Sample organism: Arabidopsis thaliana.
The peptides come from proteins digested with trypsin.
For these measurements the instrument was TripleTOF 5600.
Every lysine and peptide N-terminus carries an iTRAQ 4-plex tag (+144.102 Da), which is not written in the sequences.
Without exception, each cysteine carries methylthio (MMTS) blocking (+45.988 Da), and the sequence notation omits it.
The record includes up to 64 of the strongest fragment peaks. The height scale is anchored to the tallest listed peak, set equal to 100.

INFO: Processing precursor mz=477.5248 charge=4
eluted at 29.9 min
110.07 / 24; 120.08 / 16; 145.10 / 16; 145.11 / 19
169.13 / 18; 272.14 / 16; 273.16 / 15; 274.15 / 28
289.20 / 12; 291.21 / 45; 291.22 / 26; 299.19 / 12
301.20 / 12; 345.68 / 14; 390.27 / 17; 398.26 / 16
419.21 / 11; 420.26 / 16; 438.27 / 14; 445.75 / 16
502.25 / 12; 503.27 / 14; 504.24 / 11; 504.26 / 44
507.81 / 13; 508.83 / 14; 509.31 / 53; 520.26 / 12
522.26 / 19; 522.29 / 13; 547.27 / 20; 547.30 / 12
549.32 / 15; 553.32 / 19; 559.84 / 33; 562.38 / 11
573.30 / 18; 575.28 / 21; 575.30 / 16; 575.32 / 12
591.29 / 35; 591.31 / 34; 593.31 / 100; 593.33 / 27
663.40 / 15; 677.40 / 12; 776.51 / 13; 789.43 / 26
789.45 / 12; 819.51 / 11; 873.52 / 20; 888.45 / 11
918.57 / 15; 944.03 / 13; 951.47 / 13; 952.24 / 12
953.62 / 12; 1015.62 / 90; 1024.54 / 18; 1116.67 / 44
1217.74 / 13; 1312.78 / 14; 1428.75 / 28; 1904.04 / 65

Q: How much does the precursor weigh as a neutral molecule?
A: By the relation M = (m/z − 1.00728) × 4, M is 1906.070 Da.

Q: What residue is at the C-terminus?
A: Lysine, symbol K.

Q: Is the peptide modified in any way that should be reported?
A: The answer is no.

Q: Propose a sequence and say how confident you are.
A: {"EFTAPVTPVKEEK": "99%"}

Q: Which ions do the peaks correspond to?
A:
ion	m/z
y1 +K	291.22
y2 +E	420.26
y6++	509.31
y7++ +T	559.84
y8 +V	1217.74
b1 +E	274.15
b3 +FT	522.26
b4 +A	593.31
b6 +PV	789.43
b3-H2O	504.26
b4-H2O	575.30
cleaved tag	145.11